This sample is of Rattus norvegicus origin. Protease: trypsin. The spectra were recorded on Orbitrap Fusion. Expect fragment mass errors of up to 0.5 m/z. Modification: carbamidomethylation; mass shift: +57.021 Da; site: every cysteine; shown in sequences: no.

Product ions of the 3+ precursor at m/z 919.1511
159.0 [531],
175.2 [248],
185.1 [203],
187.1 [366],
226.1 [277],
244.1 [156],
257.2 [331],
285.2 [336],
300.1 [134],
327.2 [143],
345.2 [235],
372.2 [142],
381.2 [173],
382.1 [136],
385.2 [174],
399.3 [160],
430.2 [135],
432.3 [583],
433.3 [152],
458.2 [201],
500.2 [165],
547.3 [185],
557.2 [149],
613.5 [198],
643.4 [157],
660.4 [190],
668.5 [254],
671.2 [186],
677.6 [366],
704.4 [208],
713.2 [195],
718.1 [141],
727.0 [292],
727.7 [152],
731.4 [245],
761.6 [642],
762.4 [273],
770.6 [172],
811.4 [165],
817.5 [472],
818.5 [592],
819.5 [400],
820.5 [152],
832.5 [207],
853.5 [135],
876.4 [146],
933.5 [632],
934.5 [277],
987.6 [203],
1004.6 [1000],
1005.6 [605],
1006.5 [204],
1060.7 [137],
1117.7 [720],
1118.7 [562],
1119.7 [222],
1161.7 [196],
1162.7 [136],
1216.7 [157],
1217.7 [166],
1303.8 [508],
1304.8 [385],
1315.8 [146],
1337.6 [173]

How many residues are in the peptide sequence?
The peptide is 27 residues long.

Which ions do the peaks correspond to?
175.2 y1, 257.2 a2, 285.2 b2, 381.2 b3-H2O, 399.3 b3, 432.3 y3, 433.3 y3 M+1, 500.2 b4, 547.3 y4, 557.2 b5, 613.5 b12++, 643.4 y5-NH3, 660.4 y5, 668.5 b14-H2O++, 677.6 b14++, 718.1 b15-H2O++, 727.0 b15++, 731.4 y6, 761.6 b16-H2O++, 770.6 b16++, 818.5 b25+++, 832.5 y7, 876.4 b18++, 933.5 y8, 934.5 y8 M+1, 987.6 y20++ or y9-NH3, 1004.6 y9, 1005.6 y9 M+1, 1117.7 y10, 1118.7 y10 M+1, 1216.7 y11, 1217.7 b25-H2O++, 1303.8 y12, 1304.8 y12 M+1

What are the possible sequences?
HFNTGPKPSSTAAGVSVIATTALDKER [confident]